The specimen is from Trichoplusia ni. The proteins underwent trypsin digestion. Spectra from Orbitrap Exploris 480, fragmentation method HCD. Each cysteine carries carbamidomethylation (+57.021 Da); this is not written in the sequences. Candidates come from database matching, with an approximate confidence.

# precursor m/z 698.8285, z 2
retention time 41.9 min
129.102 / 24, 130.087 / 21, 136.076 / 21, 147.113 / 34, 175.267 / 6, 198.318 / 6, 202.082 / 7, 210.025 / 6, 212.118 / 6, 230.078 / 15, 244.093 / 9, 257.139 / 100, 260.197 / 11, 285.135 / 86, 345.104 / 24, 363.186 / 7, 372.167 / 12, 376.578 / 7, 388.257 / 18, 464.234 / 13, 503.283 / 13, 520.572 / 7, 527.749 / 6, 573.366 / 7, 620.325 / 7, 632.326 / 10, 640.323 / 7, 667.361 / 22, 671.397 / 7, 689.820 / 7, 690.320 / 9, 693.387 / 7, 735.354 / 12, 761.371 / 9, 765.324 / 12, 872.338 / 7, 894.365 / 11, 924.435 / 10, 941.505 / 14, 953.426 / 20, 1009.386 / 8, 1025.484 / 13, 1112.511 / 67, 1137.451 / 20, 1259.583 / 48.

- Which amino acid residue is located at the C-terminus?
  Lysine (K).

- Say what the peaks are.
  y1+ +K at 147.113, y2+ +L at 260.197, y3+ +Q at 388.257, y4+ +D at 503.283, y5+ +E at 632.326, y6+ +E at 761.371, y7+ +Y at 924.435, y8+ +T at 1025.484, y9+ +S at 1112.511, y10+ +F at 1259.583, b2+ +HF at 285.135, b3+ +S at 372.167, b6+ +TYE at 765.324, b7+ +E at 894.365, b8+ +D at 1009.386, b9+ +Q at 1137.451, y1-H2O+ at 129.102, y1-NH3+ at 130.087, a2+ at 257.139, parent-H2O++ at 689.820, int. DQ at 244.093, immonium Y at 136.076, parent-H2O++ 13C at 690.320

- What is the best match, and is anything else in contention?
  HFSTYEEDQLK
How sure: 90%

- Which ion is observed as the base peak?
  m/z 257.139 = a2+; the first 2 residues (HF), charge 1+, minus CO.

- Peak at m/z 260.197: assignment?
  m/z 260.197 represents y2+, namely the last 2 residues (LK), charge 1+.

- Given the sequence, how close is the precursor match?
  We calculate m/z 698.8226, so the error is +8.4 ppm.

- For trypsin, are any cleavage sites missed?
  None were missed.